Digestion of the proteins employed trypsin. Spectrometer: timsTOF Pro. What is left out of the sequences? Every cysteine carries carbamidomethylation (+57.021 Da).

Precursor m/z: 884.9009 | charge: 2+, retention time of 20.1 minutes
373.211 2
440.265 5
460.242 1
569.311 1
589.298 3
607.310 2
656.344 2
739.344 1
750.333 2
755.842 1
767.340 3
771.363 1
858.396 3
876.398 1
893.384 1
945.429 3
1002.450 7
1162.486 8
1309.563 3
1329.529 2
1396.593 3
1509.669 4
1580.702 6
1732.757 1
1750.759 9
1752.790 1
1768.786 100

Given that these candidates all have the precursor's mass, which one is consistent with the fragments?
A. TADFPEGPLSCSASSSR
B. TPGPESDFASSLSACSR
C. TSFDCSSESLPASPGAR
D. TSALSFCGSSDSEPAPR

The answer is D, TSALSFCGSSDSEPAPR. For the b and y ions, the match counts are 0 for A, 0 for B, 1 for C and 17 for D.

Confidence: near certain
Marked peaks:
373.211  b(4)
440.265  y(4)
460.242  b(5)
569.311  y(5)
589.298  b(6)-H2O
607.310  b(6)
656.344  y(6)
739.344  a(7)
767.340  b(7)
771.363  y(7)
858.396  y(8)
893.384  b(9)-H2O
945.429  y(9)
1002.450  y(10)
1162.486  y(11)
1309.563  y(12)
1329.529  b(13)
1396.593  y(13)
1509.669  y(14)
1580.702  y(15)
1768.786  p